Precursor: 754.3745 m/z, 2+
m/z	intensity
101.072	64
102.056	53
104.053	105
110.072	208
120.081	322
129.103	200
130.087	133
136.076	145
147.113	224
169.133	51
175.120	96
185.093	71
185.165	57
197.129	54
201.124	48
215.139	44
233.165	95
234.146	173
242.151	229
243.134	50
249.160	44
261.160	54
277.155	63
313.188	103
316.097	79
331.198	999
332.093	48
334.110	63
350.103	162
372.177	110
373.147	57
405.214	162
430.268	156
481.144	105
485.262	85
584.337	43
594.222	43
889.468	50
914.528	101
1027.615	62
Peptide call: DSM(ox)MIEELLVPSK
Assignment confidence: more likely than not
Runners-up: DSMM(ox)IEELLVPSK (less likely)
The peaks do not settle the modification site.
Protein's organism: Homo sapiens
Assignments, assuming the first: 102.056 E immonium; 104.053 M immonium; 129.103 y1-H2O+; 130.087 y1-NH3+; 147.113 y1+; 169.133 VP-CO internal; 185.093 PS internal; 197.129 VP internal; 215.139 IE-CO internal; 234.146 y2+; 243.134 IE internal; 313.188 y3-H2O+; 331.198 y3+; 332.093 b3-H2O+; 350.103 b3+; 372.177 IEE internal; 430.268 y4+; 481.144 b4+; 485.262 IEEL internal; 594.222 b5+; 914.528 y8+; 1027.615 y9+

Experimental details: The sample derives from Homo sapiens. Sample conditions: material: kidney tissue; method: LC-MS/MS, Q Exactive HF. Enzymatic digestion was performed using trypsin. Fragmented using HCD.